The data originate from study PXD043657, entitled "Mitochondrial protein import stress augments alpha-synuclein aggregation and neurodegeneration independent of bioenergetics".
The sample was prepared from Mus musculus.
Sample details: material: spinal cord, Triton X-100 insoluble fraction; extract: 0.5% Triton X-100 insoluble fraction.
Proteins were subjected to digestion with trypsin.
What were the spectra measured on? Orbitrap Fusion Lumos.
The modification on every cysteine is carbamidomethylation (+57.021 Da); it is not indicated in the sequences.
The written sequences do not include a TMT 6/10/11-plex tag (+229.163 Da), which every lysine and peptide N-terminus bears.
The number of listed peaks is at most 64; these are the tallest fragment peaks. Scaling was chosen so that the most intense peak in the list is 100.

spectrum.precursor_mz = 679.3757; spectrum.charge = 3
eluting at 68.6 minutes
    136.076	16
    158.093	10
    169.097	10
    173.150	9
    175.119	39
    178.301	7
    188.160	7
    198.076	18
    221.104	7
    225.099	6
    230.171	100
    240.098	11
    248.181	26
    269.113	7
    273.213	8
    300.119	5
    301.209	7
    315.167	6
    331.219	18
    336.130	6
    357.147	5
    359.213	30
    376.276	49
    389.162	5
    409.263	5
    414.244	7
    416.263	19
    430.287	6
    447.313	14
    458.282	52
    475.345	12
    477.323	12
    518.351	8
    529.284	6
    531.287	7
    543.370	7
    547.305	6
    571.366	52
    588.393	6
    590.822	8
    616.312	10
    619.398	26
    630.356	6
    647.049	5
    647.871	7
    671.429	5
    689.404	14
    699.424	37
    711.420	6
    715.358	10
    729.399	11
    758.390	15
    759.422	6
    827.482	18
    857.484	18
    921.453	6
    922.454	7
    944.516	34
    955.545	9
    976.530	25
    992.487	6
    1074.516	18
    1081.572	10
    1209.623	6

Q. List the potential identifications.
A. {"EVLQQQHSVQVDQLR": "99%"}

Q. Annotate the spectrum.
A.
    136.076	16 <none>
    158.093	10 <y1-NH3>
    169.097	10 <none>
    173.150	9 <none>
    175.119	39 <y1>
    178.301	7 <none>
    188.160	7 <none>
    198.076	18 <none>
    221.104	7 <none>
    225.099	6 <none>
    230.171	100 <whole tag>
    240.098	11 <none>
    248.181	26 <none>
    269.113	7 <none>
    273.213	8 <none>
    300.119	5 <none>
    301.209	7 <none>
    315.167	6 <internal-SVQ>
    331.219	18 <a1>
    336.130	6 <none>
    357.147	5 <none>
    359.213	30 <b1>
    376.276	49 <none>
    389.162	5 <none>
    409.263	5 <none>
    414.244	7 <none>
    416.263	19 <y3>
    430.287	6 <a2>
    447.313	14 <none>
    458.282	52 <b2>
    475.345	12 <none>
    477.323	12 <none>
    518.351	8 <none>
    529.284	6 <none>
    531.287	7 <y4>
    543.370	7 <a3>
    547.305	6 <none>
    571.366	52 <b3>
    588.393	6 <none>
    590.822	8 <none>
    616.312	10 <none>
    619.398	26 <none>
    630.356	6 <y5>
    647.049	5 <none>
    647.871	7 <none>
    671.429	5 <a4>
    689.404	14 <none>
    699.424	37 <b4>
    711.420	6 <none>
    715.358	10 <none>
    729.399	11 <none>
    758.390	15 <none>
    759.422	6 <none>
    827.482	18 <b5>
    857.484	18 <y7>
    921.453	6 <none>
    922.454	7 <none>
    944.516	34 <y8>
    955.545	9 <b6>
    976.530	25 <none>
    992.487	6 <none>
    1074.516	18 <none>
    1081.572	10 <y9>
    1209.623	6 <none>